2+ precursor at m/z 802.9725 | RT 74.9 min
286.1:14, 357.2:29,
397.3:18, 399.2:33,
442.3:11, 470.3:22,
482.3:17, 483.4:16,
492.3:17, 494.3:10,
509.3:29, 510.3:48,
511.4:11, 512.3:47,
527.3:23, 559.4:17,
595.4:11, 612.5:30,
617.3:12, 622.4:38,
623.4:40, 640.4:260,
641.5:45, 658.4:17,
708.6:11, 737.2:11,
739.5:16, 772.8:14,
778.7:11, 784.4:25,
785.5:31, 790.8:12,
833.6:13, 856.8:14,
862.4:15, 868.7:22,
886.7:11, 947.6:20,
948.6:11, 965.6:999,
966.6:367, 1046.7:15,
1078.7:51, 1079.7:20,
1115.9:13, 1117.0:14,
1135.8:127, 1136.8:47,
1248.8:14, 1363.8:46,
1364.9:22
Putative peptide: LQDLGLPPIVAELAR [almost certain]
Elemental formula: C73H125N19O21; Calculated monoisotopic mass: 1603.9297 Da; Error: +0.4 ppm; Matched intensity: 83%; Observed mass: 1603.930 Da; Residues whose order the peaks leave open: L1-Q2, P8-I9, A11-R15
Ion assignments: b(3) 357.2 | b(5)-H2O 509.3 | b(5)-NH3 510.3 | b(5)-NH3+i 511.4 | b(5) 527.3 | y(5) 559.4 | a(6) 612.5 | b(6)-H2O 622.4 | b(6)-NH3 623.4 | b(6) 640.4 | b(6)+i 641.5 | y(6) 658.4 | y(8) 868.7 | y(9) 965.6 | y(9)+i 966.6 | b(10) 1046.7 | y(10) 1078.7 | y(10)+i 1079.7 | y(11) 1135.8 | y(11)+i 1136.8 | y(13) 1363.8 | y(13)+i 1364.9

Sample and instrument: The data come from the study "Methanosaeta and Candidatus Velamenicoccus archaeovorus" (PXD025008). The enzyme used for digestion was trypsin. Measured on LTQ Orbitrap Velos (CID). Fragments were measured at unit resolution, so match them within 0.5 m/z.